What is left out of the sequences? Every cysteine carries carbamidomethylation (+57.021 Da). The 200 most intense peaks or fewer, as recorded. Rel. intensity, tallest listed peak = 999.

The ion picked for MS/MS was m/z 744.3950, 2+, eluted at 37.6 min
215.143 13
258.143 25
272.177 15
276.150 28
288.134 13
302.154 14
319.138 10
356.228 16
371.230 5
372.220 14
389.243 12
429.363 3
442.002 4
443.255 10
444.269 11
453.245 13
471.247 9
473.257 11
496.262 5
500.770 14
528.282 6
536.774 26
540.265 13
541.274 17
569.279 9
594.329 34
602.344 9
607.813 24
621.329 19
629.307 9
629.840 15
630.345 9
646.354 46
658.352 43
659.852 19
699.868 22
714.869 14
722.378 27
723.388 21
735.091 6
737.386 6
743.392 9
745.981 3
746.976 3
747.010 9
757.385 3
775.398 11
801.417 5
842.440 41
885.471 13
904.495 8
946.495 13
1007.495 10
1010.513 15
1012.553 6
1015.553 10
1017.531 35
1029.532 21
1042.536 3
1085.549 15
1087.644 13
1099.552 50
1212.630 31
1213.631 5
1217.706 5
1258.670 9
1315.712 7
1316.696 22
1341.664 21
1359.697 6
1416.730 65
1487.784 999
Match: ATGAGLNKEWAIEK - near certain
Chemical formula: C66H106N18O21
Calculated mass: 1486.7780 Da
Precursor mass error: -1.7 ppm
Intensity explained: 78%
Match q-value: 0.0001
Protein match: Hypothetical lipoprotein (Fjoh_1393, A5FK44)
Protein positions: 439-452
Measured neutral mass: 1486.775 Da
Order not fixed by the main ion series: G5-L6, N7-K8, W10-A11
Labelled peaks:
| m/z | ion |
|---|---|
| 258.143 | y2-H2O |
| 276.150 | y2 |
| 356.228 | int(LNK) |
| 371.230 | y3-H2O |
| 372.220 | y3-NH3 |
| 389.243 | y3 |
| 443.255 | y4-NH3 |
| 453.245 | b6-H2O |
| 471.247 | b6 |
| 541.274 | b11-H2O^2+ |
| 594.329 | y10^2+ |
| 621.329 | y11-NH3^2+ |
| 629.840 | y11^2+ |
| 630.345 | y11^2+ 13C |
| 646.354 | y5 |
| 658.352 | y12^2+ |
| 699.868 | y13-H2O^2+ |
| 757.385 | y6-H2O |
| 775.398 | y6 |
| 842.440 | b9 |
| 885.471 | y7-H2O |
| 1010.513 | b10-H2O |
| 1017.531 | y8 |
| 1099.552 | b11 |
| 1212.630 | b12 |
| 1213.631 | b12 13C |
| 1258.670 | y11 |
| 1315.712 | y12 |
| 1341.664 | b13 |
| 1416.730 | y13 |
| 1487.784 | p |

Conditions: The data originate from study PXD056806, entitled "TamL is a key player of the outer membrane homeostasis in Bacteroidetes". Sample species: Flavobacterium johnsoniae. Sample details: medium: CYE medium. Enzyme: trypsin. Instrument | timsTOF Pro.